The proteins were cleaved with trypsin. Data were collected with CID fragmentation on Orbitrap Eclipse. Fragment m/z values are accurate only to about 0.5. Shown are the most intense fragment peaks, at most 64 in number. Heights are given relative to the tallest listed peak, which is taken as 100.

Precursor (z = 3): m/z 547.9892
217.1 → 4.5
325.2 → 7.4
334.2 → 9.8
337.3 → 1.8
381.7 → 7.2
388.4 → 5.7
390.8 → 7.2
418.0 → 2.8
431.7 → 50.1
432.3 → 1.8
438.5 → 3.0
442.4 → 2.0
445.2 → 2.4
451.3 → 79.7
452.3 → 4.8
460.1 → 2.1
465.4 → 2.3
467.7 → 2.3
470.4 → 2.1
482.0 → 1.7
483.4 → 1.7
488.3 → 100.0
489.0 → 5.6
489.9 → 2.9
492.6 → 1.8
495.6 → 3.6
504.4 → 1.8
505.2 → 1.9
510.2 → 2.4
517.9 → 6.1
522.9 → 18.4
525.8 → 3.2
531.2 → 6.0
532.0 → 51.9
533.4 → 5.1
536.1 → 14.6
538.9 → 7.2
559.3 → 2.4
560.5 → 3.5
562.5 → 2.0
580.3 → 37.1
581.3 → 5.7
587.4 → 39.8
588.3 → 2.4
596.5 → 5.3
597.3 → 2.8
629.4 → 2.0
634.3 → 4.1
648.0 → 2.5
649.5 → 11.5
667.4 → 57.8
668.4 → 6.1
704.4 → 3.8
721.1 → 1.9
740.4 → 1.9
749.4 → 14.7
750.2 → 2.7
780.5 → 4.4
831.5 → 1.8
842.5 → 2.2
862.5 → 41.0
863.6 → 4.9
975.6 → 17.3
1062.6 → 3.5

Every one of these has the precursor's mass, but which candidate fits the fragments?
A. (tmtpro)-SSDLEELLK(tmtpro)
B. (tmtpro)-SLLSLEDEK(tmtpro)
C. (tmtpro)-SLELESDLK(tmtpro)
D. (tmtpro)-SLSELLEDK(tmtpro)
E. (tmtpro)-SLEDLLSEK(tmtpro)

E, that is, (tmtpro)-SLEDLLSEK(tmtpro). Matched b and y ions: 1 for A, 4 for B, 3 for C, 4 for D and 12 for E.

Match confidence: high, 99%
Labelled peaks:
334.2 → y3²⁺
390.8 → y4²⁺
431.7 → b5²⁺
451.3 → y1
452.3 → y1 M+1
488.3 → b6²⁺
522.9 → b7-H2O²⁺
532.0 → b7²⁺
562.5 → y2-H2O
580.3 → y2
581.3 → y2 M+1
587.4 → b8-H2O²⁺
596.5 → b8²⁺
634.3 → b3
649.5 → y3-H2O
667.4 → y3
668.4 → y3 M+1
749.4 → b4
780.5 → y4
862.5 → b5
863.6 → b5 M+1
975.6 → b6
1062.6 → b7